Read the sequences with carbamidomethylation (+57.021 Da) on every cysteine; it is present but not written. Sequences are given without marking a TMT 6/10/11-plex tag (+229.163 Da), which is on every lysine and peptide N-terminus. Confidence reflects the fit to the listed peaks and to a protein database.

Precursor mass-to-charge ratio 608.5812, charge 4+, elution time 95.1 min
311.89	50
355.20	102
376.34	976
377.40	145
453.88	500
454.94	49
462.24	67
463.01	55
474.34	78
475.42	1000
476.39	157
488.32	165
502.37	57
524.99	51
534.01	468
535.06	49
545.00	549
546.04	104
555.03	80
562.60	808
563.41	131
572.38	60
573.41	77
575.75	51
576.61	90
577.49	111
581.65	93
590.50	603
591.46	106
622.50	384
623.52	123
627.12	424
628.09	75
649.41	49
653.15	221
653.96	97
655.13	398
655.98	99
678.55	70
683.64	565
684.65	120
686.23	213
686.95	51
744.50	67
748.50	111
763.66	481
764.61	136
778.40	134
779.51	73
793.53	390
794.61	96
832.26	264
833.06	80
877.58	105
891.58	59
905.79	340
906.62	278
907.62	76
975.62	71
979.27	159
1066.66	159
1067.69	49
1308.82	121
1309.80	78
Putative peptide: YALTDLCLEPQEFFVK (high)
Mods: only the fixed ones
Elemental formula: C108[13C]8H177N21[15N]2O31S
Calculated monoisotopic mass: 2430.2911 Da
Precursor error: +1.9 ppm
Share of listed intensity explained: 70%
Bond coverage: 11 of 15
Source protein: Photosystem II extrinsic protein O (psbO, P11472)
Position in protein: 66-81
Protein's organism: Synechococcus elongatus
Neutral mass: 2430.296 Da
What each peak is: y(3)^2+ (311.89); y(1) (376.34); y(1) isotope (377.40); b(6)^2+ (453.88); y(2) (475.42); y(2) isotope (476.39); b(7)^2+ (534.01); y(7)^2+ (562.60); b(3) (577.49); b(8)-H2O^2+ (581.65); b(8)^2+ (590.50); y(3) (622.50); y(3) isotope (623.52); y(8)^2+ (627.12); b(9)^2+ (655.13); b(4) (678.55); y(9)^2+ (683.64); y(10)^2+ (763.66); b(5) (793.53); b(5) isotope (794.61); b(12)^2+ (832.26); y(12)^2+ (877.58); b(13)^2+ (905.79); y(14)-H2O^2+ (975.62); b(14)^2+ (979.27); b(7) (1066.66); b(7) isotope (1067.69); b(9) (1308.82); b(9) isotope (1309.80)

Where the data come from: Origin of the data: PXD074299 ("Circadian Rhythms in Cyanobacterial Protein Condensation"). Source species: Synechococcus elongatus PCC 7942 = FACHB-805. The study asks how the circadian clock controls glycogen metabolism in the cyanobacterium Synechococcus elongatus PCC 7942, focusing on rhythmic condensation of glycogen synthase GlgA. Cells collected at dawn and dusk were separated into insoluble pellet and soluble supernatant fractions, and their proteomes were compared by TMT-labelled quantitative proteomics. Sample details: strain: PCC 7942; time: dawn; extract: insoluble pellet fraction. Cleaved with trypsin. Recorded with CID fragmentation (instrument: Orbitrap Fusion Lumos). Low-resolution MS/MS; allow 0.5 m/z on fragment masses.